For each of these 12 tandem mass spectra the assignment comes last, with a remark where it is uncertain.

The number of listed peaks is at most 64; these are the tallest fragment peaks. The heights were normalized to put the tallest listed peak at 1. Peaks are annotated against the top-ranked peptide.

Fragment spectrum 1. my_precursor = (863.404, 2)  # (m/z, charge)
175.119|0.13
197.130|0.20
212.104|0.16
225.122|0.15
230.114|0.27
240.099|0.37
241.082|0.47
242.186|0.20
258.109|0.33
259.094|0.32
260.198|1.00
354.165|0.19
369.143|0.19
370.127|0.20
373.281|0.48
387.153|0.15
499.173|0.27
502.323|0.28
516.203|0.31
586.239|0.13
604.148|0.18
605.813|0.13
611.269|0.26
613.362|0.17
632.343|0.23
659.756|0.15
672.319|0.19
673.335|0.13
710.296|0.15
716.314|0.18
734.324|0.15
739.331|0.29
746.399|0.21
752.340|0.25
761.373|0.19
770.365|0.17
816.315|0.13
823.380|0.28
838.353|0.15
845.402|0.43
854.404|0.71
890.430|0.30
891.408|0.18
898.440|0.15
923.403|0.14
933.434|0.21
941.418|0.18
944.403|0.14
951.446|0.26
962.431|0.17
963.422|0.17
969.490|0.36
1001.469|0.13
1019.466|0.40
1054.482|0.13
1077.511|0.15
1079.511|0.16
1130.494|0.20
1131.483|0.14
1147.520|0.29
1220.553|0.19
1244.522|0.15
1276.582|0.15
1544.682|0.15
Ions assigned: y2 +LK = 260.198, y3 +L = 373.281, y4 +E = 502.323, y6 +DE[+23.9581] = 770.365, y7 +K = 898.440, y8 +A = 969.490, y10++ +LQ = 605.813, b2 +QE = 258.109, b3 +E = 387.153, b4 +E = 516.203, y2-H2O = 242.186, y6-H2O = 752.340, y9-H2O = 1079.511, b2-H2O = 240.099, b2-NH3 = 241.082, b3-H2O = 369.143, b3-NH3 = 370.127, b4-NH3 = 499.173, b5-H2O = 611.269, b6-H2O = 739.331, b9-NH3 = 1054.482, a2 = 230.114, p-H2O++ = 854.404, int EE = 259.094
Likeliest peptide: QEEELQAKDEELLK with an aluminium ion in place of three protons (+23.958 Da) (unlocalised)
Estimated probability: 0.90

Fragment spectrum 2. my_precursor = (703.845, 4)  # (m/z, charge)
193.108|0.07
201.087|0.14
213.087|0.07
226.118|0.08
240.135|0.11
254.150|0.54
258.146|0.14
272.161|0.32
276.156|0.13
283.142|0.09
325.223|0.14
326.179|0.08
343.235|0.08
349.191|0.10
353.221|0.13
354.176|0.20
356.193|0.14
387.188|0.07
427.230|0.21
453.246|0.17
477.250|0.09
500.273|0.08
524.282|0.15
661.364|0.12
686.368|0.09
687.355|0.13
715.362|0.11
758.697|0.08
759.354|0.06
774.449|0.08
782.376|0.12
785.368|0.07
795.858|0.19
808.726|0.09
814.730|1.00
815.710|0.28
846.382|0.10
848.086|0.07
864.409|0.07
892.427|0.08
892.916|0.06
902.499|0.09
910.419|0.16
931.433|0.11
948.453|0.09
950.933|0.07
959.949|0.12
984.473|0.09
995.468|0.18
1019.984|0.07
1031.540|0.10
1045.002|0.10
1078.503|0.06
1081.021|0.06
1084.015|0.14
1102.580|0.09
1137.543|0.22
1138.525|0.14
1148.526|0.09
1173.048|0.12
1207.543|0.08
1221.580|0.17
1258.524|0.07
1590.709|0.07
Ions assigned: y2 +EK = 276.156, y13 = 1207.543, y18 = 1590.709, y18++ = 795.858, y21++ +SAA = 910.419, y22++ +V = 959.949, y23++ +A = 995.468, y24++ +V = 1045.002, y27++ +GGA = 1137.543, y28++ +A = 1173.048, y29++ +P = 1221.580, b3 +LAS = 272.161, y2-H2O = 258.146, y22-H2O++ = 950.933, b3-H2O = 254.150, b4-H2O = 353.221, int PAG = 226.118, int AAP = 240.135, int PAGG = 283.142, int PAGGA = 354.176, int PAGGAV = 453.246
Likeliest peptide: LASVPAGGAVAVSAAPGSAAPAAGSAPAAAEEK and a calcium ion in place of two protons (+37.947 Da), position not fixed by the fragments
Estimated probability: 0.40

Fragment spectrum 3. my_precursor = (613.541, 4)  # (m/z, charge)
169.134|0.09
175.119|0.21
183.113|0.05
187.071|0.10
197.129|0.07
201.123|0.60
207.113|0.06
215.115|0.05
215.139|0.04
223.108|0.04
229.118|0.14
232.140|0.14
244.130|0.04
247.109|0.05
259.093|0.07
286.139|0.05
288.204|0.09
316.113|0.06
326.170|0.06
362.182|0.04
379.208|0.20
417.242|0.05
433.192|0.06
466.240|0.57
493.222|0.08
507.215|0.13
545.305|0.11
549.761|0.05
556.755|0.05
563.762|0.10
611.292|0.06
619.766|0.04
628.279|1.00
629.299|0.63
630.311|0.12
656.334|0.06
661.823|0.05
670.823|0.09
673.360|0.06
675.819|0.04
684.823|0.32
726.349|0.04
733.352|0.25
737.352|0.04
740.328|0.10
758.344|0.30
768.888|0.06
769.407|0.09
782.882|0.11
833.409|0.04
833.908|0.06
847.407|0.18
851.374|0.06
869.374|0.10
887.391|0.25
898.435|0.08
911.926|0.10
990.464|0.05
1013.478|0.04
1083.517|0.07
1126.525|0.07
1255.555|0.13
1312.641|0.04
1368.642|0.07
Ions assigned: y1 +R = 175.119, y2 +G = 232.140, y3 +F = 379.208, y4 +S = 466.240, y5 +Y = 629.299, y6 +E = 758.344, y7 +E = 887.391, y9 +PV = 1083.517, y16++ = 990.464, b3 +SGV = 244.130, b10 = 1126.525, b11 +E = 1255.555, b12 +I = 1368.642, y2-NH3 = 215.115, y3-NH3 = 362.182, y5-H2O = 611.292, y6-H2O = 740.328, y7-H2O = 869.374, y14-H2O++ = 851.374, int GVE = 286.139, int PVE = 326.170
Likeliest peptide: SGVEVLFNELEIPVEEYSFGR + a calcium ion in place of two protons (+37.947 Da) (site open)
Estimated probability: 0.90

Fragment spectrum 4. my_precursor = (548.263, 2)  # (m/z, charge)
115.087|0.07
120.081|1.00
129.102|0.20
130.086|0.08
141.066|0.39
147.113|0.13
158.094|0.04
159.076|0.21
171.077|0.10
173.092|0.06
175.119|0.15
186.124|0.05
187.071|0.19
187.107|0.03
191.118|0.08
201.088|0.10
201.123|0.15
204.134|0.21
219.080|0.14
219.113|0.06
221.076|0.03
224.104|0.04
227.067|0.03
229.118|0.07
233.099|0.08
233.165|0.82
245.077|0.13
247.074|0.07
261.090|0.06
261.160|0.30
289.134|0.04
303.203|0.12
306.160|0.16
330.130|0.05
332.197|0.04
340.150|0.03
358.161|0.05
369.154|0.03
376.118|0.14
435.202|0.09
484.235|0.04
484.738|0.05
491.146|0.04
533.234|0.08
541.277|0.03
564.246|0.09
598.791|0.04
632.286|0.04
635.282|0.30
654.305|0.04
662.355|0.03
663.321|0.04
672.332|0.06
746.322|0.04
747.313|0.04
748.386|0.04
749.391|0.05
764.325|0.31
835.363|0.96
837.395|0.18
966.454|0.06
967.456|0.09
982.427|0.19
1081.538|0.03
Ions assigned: y1 +R = 175.119, y2 +M = 306.160, y3 +E = 435.202, y4 +E = 564.246, y5 +A = 635.282, y6 +E = 764.325, y7 +A = 835.363, y8 +F = 982.427, b2 +LF = 261.160, b3 +A = 332.197, y1-NH3 = 158.094, y2-NH3 = 289.134, y6-H2O = 746.322, a2 = 233.165, int AE-CO = 173.092, int FA-CO = 191.118, int AE = 201.088, int FA = 219.113, int EM = 261.090, int EAE = 330.130, imm F = 120.081
Likeliest peptide: LFAEAEEMR
Estimated probability: 0.99

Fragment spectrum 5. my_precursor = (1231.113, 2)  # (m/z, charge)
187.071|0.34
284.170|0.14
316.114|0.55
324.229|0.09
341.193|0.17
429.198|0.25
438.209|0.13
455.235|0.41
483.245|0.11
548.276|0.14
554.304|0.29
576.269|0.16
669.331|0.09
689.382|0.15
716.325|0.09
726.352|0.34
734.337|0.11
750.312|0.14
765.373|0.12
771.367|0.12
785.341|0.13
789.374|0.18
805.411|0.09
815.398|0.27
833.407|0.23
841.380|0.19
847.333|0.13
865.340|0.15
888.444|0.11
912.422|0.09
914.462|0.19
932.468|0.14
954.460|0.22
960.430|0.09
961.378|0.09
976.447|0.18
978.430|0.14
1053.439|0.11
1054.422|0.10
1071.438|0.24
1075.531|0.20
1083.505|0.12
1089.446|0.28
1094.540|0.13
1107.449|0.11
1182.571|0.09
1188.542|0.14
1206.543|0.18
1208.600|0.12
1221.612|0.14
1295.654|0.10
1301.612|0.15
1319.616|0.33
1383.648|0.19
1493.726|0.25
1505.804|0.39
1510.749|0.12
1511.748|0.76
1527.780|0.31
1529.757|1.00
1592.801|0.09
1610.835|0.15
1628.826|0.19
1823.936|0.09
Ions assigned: y2 +HK = 284.170, y3 +G = 341.193, y4 +N = 455.235, y5 +V = 554.304, y6 +D = 669.331, y7 +G = 726.352, y8 +D = 841.380, y9 +L = 954.460, y10 +E[+23.9581] = 1107.449, y11 +V = 1206.543, y12 +L = 1319.616, y14 +PI = 1529.757, y14++ = 765.373, y15 +V = 1628.826, b2 +GE = 187.071, b3 +E = 316.114, b4 +L = 429.198, b5 +F = 576.269, b7 +TG = 734.337, b8 +V = 833.407, b9 +V = 932.468, y4-NH3 = 438.209, y10-H2O = 1089.446, y12-H2O = 1301.612, y14-H2O = 1511.748, b7-H2O = 716.325, b8-H2O = 815.398, b9-H2O = 914.462, a8 = 805.411, int PIL = 324.229, int PILVE[+23.9581]L = 689.382
Likeliest peptide: GEELFTGVVPILVELDGDVNGHK + an aluminium ion in place of three protons (+23.958 Da) (site open)
Estimated probability: 0.90

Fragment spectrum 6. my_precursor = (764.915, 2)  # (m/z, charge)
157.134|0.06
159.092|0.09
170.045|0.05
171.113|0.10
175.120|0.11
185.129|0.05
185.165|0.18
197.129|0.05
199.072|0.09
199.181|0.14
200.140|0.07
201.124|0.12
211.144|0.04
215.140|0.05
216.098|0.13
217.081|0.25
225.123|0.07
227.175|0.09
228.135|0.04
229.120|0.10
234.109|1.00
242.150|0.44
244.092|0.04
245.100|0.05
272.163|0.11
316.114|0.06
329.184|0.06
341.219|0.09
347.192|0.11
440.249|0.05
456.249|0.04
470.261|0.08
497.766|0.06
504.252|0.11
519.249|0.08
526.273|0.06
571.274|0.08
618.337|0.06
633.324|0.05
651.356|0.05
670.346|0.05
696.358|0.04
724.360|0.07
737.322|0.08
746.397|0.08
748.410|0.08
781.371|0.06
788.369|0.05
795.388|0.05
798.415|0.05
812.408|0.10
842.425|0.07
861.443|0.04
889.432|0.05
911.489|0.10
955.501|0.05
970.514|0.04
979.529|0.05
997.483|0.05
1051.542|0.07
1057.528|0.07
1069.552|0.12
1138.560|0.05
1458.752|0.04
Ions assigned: y2 +SQ = 234.109, y3 +L = 347.192, y6 +TGL = 618.337, b2 +LQ = 242.150, b3 +V = 341.219, b4 +E = 470.261, b7 +LDN = 812.408, b8 +V = 911.489, b10 +TG = 1069.552, y2-H2O = 216.098, y2-NH3 = 217.081, y3-H2O = 329.184, b2-NH3 = 225.123, b7-NH3 = 795.388, b10-H2O = 1051.542, int GL = 171.113, int LL-CO = 199.181, int QV-CO = 200.140, int VT = 201.124, int LL = 227.175, int QV = 228.135, int VE = 229.120, int TGL = 272.163
Likeliest peptide: LQVELDNVTGLLSQ
Estimated probability: 0.99

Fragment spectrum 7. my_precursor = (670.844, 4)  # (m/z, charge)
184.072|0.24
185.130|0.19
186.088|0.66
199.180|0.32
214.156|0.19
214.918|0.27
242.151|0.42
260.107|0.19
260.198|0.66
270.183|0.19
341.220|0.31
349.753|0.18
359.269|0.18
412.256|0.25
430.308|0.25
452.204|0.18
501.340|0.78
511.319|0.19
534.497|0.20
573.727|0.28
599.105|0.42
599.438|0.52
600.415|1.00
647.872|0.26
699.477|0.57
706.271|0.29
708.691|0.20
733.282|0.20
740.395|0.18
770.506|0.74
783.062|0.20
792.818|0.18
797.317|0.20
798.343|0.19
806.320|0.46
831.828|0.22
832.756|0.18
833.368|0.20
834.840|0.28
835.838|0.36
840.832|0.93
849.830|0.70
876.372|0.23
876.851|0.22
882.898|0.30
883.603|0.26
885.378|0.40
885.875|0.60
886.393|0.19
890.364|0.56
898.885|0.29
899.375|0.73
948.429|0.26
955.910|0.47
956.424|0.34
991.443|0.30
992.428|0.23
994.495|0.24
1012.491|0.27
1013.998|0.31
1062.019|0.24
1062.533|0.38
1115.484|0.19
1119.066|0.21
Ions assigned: y2 +LK = 260.198, y3 +V = 359.269, y4 +A = 430.308, y5 +A = 501.340, y6 +V = 600.415, y7 +V = 699.477, y8 +A = 770.506, y9 +L = 883.603, y19++ = 1012.491, b2 +NA = 186.088, b14++ = 806.320, b15++ +S = 849.830, b16++ +V = 899.375, b17++ +L = 955.910, b18++ +A = 991.443, b13-NH3++ = 733.282, b14-H2O++ = 797.317, b15-H2O++ = 840.832, b16-H2O++ = 890.364, int LA = 185.130, int QI-CO = 214.156, int QI = 242.151, int MQ = 260.107, int IVG = 270.183, int QIV = 341.220
Likeliest peptide: NAMQIVGFM[+15.9949]DHEAESVLAVVAAVLK plus a sodium ion in place of a proton (+21.982 Da), site not determined
Estimated probability: 0.60
Lower-ranked matches: NAM[+15.9949]QIVGFMDHEAESVLAVVAAVLK + a sodium ion in place of a proton (+21.982 Da) (site open) (0.30)
Localization is not certain.

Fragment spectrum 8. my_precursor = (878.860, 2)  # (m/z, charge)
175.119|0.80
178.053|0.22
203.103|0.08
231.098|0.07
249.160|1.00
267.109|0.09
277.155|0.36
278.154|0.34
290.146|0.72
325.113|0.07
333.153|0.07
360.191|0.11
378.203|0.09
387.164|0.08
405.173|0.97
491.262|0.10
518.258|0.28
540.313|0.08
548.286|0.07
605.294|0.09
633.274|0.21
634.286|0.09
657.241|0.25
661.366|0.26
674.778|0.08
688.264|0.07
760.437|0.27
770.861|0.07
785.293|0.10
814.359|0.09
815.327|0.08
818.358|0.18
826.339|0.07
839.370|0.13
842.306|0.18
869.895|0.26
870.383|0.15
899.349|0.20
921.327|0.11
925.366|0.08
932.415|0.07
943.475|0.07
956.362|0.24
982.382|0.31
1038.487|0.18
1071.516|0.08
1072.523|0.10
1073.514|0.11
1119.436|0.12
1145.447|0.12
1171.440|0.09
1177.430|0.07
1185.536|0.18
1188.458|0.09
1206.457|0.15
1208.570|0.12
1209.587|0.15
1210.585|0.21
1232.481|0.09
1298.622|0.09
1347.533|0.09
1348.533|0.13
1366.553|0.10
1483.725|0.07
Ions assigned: y1 +R = 175.119, y2 +D = 290.146, y3 +D = 405.173, y4 +I = 518.258, y5 +D[+23.9581] = 657.241, y6 +Q = 785.293, b2 +YL = 277.155, b3 +T = 378.203, b7 = 814.359, y3-H2O = 387.164, y8-H2O = 925.366, y9-H2O = 982.382, y10-H2O = 1145.447, y11-H2O = 1232.481, b3-H2O = 360.191, a2 = 249.160, int TE-CO = 203.103, int TE = 231.098
Likeliest peptide: YLTESYGTGQDIDDR plus an aluminium ion in place of three protons (+23.958 Da), site not determined
Estimated probability: 0.90

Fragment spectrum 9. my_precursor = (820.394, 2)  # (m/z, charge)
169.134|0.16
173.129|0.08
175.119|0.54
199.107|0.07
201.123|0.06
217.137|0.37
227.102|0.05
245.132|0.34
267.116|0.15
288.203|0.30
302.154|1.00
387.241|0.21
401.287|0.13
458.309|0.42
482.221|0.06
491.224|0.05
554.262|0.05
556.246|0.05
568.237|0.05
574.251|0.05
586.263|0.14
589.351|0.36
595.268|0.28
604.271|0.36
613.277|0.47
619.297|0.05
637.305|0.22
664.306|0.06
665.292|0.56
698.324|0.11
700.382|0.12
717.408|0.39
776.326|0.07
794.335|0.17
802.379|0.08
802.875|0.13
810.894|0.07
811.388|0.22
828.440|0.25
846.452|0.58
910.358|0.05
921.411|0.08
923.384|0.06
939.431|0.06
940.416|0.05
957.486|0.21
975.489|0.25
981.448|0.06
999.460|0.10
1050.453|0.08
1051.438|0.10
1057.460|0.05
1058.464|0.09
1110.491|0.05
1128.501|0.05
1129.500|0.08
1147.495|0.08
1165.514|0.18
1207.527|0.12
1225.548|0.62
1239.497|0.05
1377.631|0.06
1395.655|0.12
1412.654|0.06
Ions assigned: y1 +R = 175.119, y2 +L = 288.203, y3 +L = 401.287, y4 +G = 458.309, y5 +M = 589.351, y6 +Q = 717.408, y7 +E = 846.452, y8 +E = 975.489, y9 +E[+23.9581] = 1128.501, y10 +P = 1225.548, y10++ = 613.277, y12 +GI = 1395.655, y12++ = 698.324, b2 +IM = 245.132, b3 +G = 302.154, b6 +IPE[+23.9581] = 665.292, b7 +E = 794.335, b8 +E = 923.384, b9 +Q = 1051.438, b11 +MG = 1239.497, y6-NH3 = 700.382, y7-H2O = 828.440, y8-H2O = 957.486, y9-H2O = 1110.491, y10-H2O = 1207.527, y10-H2O++ = 604.271, y12-H2O = 1377.631, b7-H2O = 776.326, a2 = 217.137, p-H2O++ = 811.388
Likeliest peptide: IMGIPEEEQMGLLR with an aluminium ion in place of three protons (+23.958 Da); the site is not settled
Estimated probability: 0.90

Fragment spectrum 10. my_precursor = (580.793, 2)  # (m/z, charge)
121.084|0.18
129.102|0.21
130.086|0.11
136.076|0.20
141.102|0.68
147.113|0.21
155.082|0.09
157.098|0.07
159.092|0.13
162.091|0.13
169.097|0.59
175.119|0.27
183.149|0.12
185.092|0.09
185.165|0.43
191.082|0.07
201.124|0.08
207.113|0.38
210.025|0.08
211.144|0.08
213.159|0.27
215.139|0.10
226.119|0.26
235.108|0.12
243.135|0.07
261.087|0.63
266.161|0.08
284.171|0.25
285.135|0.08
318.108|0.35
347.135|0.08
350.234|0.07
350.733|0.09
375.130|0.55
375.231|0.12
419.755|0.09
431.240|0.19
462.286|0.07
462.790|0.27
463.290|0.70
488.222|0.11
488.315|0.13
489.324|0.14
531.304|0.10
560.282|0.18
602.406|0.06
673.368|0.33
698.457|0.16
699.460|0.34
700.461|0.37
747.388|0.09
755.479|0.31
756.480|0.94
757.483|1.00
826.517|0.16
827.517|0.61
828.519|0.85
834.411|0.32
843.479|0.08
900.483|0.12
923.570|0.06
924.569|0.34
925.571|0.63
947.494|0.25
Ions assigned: y1 +K = 147.113, y2 +H = 284.171, y3 +F = 431.240, y4 +E = 560.282, y5 +L = 673.368, y7 +GL = 843.479, b2 +YN[-17.0265] = 261.087, b3 +G = 318.108, b4 +G = 375.130, y1-H2O = 129.102, y1-NH3 = 130.086, y2-H2O = 266.161, a4 = 347.135, imm Y = 136.076
Likeliest peptide: YN[-17.0265]GGLLEFHK
Estimated probability: 0.70

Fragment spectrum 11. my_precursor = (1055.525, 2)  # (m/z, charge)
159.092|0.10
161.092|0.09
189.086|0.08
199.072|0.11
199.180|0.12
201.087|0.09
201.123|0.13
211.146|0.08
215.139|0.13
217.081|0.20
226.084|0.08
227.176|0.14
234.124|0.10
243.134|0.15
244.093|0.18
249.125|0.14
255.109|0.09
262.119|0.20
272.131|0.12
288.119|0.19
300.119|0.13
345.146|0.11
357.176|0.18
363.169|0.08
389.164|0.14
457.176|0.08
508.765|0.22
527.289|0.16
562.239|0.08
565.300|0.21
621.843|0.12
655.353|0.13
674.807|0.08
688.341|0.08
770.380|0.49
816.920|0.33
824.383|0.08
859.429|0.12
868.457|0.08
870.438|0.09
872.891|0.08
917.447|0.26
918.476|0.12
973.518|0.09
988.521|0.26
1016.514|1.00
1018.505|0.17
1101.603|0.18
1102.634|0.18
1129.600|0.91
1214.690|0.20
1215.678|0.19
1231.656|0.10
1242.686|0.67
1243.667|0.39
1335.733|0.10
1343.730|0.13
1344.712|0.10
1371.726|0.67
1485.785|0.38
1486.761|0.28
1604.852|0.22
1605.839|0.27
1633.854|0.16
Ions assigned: y2 +AA = 161.092, b2 +DR = 272.131, b5 +VGV = 527.289, b6 +Q = 655.353, b7 +D = 770.380, b8 +F = 917.447, b9 +V = 1016.514, b9++ = 508.765, b10 +L = 1129.600, b10++ = 565.300, b11 +L = 1242.686, b11++ = 621.843, b12 +E = 1371.726, b13 +N = 1485.785, b14++ +F = 816.920, b2-NH3 = 255.109, a9 = 988.521, a10 = 1101.603, a11 = 1214.690, a12 = 1343.730, int TS = 189.086, int SE-H2O = 199.072, int LL-CO = 199.180, int EA = 201.087, int LE-CO = 215.139, int SE = 217.081, int LL = 227.176, int NF-CO = 234.124, int LE = 243.134, int QD = 244.093, int FT = 249.125, int NF = 262.119, int SEA = 288.119, int LEN = 357.176, int NFT = 363.169, int TSEA = 389.164
Likeliest peptide: DRVGVQDFVLLENFTSEAA
Estimated probability: 0.99

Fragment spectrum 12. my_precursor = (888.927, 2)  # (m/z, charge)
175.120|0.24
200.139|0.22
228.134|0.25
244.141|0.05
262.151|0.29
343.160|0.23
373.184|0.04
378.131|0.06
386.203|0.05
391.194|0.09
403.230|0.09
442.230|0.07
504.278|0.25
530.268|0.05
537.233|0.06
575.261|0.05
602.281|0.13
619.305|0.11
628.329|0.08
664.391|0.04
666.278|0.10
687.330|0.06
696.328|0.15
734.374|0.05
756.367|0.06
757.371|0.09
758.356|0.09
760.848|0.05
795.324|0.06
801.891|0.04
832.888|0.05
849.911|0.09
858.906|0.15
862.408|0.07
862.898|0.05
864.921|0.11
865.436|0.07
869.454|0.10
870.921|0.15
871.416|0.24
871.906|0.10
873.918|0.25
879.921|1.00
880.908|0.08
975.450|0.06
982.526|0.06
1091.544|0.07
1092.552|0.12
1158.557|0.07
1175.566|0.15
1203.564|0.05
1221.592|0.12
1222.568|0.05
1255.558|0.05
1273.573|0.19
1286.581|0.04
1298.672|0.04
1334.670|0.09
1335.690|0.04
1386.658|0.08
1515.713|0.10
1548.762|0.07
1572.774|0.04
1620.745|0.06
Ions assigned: no assignments
Likeliest peptide: no reliable match

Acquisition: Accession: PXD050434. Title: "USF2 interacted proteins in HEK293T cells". Sample species: Homo sapiens. Sample details: strain: HEK293T; material: cells; genotype: overexpression of GFP-USF2; treatment: GFP-Trap pull-down (bait GFP-USF2); extract: GFP-Trap eluate. The peptides result from digestion with trypsin. These are HCD spectra acquired on Orbitrap Exploris 240.